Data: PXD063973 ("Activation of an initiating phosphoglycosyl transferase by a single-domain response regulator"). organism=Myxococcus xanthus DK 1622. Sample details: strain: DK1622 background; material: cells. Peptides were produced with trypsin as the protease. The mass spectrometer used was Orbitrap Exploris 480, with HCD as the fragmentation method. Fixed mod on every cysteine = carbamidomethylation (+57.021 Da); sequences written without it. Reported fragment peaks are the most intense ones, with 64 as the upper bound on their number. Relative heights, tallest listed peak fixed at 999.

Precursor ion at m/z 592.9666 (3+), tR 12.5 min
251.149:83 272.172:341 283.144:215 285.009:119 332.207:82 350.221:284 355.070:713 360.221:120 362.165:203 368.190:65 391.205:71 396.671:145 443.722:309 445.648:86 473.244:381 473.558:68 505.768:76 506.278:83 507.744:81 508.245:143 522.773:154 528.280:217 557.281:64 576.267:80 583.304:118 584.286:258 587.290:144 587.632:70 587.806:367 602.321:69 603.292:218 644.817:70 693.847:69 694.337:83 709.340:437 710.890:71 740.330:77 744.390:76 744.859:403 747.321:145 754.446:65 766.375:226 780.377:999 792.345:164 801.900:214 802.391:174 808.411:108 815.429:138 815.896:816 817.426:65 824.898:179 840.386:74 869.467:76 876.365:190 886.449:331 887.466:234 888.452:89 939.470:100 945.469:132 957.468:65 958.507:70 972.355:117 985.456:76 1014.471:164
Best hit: YARPDATREEVEAAAK (prob. 90%)
PTMs: none
Molecular formula: C75H121N23O27
Theoretical neutral mass: 1775.8802 Da
Precursor error: -1.3 ppm
Intensity explained: 32%
Cleavages seen: 7 of 15
Protein: ABC transporter, permease/ATP-binding protein (MXAN_4716, Q1D395)
Organism: Myxococcus xanthus
Peak labels: [(360.22, "y4"), (391.21, "b3"), (587.29, "prec-NH3+++"), (587.81, "y11++"), (603.29, "b5"), (644.82, "b11++"), (693.85, "y13++"), (709.34, "b12++"), (744.86, "b13++"), (780.38, "b14++"), (815.90, "b15++")]